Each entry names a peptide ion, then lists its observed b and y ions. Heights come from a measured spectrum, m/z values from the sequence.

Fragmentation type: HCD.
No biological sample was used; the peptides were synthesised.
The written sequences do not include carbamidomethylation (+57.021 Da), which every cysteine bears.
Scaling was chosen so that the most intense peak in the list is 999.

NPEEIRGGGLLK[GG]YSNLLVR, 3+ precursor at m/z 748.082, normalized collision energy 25
175.119 160 y(1)
212.103 110 b(2)
274.187 100 y(2)
341.146 40 b(3)
387.271 90 y(3)
470.188 50 b(4)
500.355 80 y(4)
512.265 110 b(10) 2+
553.819 330 y(8) 2+
568.807 90 b(11) 2+
610.362 180 y(9) 2+
614.398 80 y(5)
689.875 440 b(12) 2+
695.414 50 y(11) 2+
701.430 599 y(6)
771.407 110 b(13) 2+
830.486 130 y(14) 2+
864.494 999 y(7)
887.028 150 y(15) 2+
910.438 120 b(9)
928.487 100 b(16) 2+
951.550 300 y(16) 2+
1016.071 240 y(17) 2+
1023.522 240 b(10)
1034.563 60 b(18) 2+
1106.632 240 y(8)
1136.606 320 b(11)

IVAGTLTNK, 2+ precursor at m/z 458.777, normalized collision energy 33
147.113 70 y(1)
213.160 390 b(2)
261.156 230 y(2)
284.197 20 b(3)
362.203 320 y(3)
475.287 100 y(4)
576.335 60 y(5)
633.357 210 y(6)
704.394 999 y(7)
803.462 190 y(8)

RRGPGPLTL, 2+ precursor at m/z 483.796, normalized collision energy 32
132.102 448 y(1)
233.150 999 y(2)
262.656 69 b(5) 2+
311.183 241 b(6) 2+
313.210 155 b(2)
367.725 620 b(7) 2+
370.231 172 b(3)
405.745 69 y(8) 2+
418.248 620 b(8) 2+
443.286 190 y(4)
524.305 103 b(5)
597.361 224 y(6)
654.382 241 y(7)
810.483 172 y(8)

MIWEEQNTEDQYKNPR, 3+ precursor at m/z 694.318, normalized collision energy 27
175.119 20 y(1)
245.132 160 b(2)
272.172 120 y(2)
386.215 90 y(3)
431.211 30 b(3)
460.733 20 y(7) 2+
514.310 30 y(4)
525.254 20 y(8) 2+
560.254 30 b(4)
575.778 40 y(9) 2+
632.799 100 y(10) 2+
677.373 40 y(5)
696.829 120 y(11) 2+
761.350 390 y(12) 2+
805.432 60 y(6)
817.355 90 b(6)
825.871 440 y(13) 2+
918.911 999 y(14) 2+
920.458 60 y(7)
975.453 90 y(15) 2+
1049.501 40 y(8)
1150.549 40 y(9)
1264.592 40 y(10)
1392.650 10 y(11)

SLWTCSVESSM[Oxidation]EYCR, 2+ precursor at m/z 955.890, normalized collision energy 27
175.119 110 y(1)
201.123 140 b(2)
335.150 220 y(2)
387.203 250 b(3)
488.250 260 b(4)
498.213 150 y(3)
627.255 150 y(4)
648.281 60 b(5)
712.268 110 y(11) 2+
735.313 60 b(6)
762.792 140 y(12) 2+
774.291 150 y(5)
834.381 50 b(7)
855.831 480 y(13) 2+
861.323 320 y(6)
948.355 749 y(7)
963.424 70 b(8)
1050.456 50 b(9)
1077.398 999 y(8)
1176.466 320 y(9)
1263.498 519 y(10)
1423.529 370 y(11)
1524.576 310 y(12)

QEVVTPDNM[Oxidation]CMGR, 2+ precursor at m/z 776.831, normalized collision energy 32
175.119 120 y(1)
232.140 50 y(2)
258.108 629 b(2)
357.177 559 b(3)
363.181 30 y(3)
456.245 90 b(4)
498.688 300 y(8) 2+
523.212 50 y(4)
549.212 90 y(9) 2+
784.290 180 y(6)
899.317 90 y(7)
996.370 999 y(8)
1097.417 460 y(9)
1196.486 260 y(10)
1295.554 120 y(11)